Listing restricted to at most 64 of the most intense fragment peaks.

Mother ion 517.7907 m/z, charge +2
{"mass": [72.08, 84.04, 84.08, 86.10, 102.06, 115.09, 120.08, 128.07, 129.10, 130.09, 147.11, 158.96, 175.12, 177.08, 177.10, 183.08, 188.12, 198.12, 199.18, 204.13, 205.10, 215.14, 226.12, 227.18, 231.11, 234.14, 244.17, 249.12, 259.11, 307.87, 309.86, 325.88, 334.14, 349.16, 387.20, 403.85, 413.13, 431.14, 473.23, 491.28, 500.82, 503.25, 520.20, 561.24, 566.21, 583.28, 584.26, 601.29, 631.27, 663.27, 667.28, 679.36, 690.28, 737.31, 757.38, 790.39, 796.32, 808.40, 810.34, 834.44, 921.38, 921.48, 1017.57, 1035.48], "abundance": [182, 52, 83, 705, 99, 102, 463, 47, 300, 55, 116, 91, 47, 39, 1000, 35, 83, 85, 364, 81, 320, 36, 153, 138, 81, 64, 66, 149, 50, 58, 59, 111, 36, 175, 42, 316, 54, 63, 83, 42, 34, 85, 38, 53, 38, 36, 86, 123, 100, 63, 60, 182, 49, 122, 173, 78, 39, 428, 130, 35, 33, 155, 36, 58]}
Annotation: E-H2O immonium = 84.04 | K-NH3 immonium = 84.08 | L/I immonium = 86.10 | E immonium = 102.06 | y1-H2O = 129.10 | y1-NH3 = 130.09 | y1 = 147.11 | a2 = 199.18 | b2 = 227.18 | y5 = 491.28 | y7 = 679.36 | y8-H2O = 790.39 | y8 = 808.40 | y9 = 921.48
Proposed peptide: ILESTSSGLK, 99%
PTMs: none
Chemical formula: C44H79N11O17
Theoretical neutral mass: 1033.5655 Da
Error: +1.3 ppm
Bonds covered: 5 of 9
Protein: Nitrogen regulatory protein P-II (NVIE_014550, A0A060HQ70)
Residues: 79-88
Organism: Nitrososphaera viennensis
Measured neutral mass: 1033.567 Da
Stretches of unproven order: S4-T5, S6-L9

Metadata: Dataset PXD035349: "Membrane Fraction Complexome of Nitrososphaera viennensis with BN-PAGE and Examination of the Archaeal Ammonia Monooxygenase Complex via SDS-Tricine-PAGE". This one is from Nitrososphaera viennensis EN76. Sample details: strain: EN76; material: membrane fraction; medium: freshwater medium with ammonium chloride and pyruvate; setting: continuous bioreactor culture; extract: n-dodecyl-beta-D-maltoside solubilised membrane proteins, gel bands. Protein cleavage by trypsin. MS used: Q Exactive HF. The software merged each recognised isotope cluster into one peak at charge 1.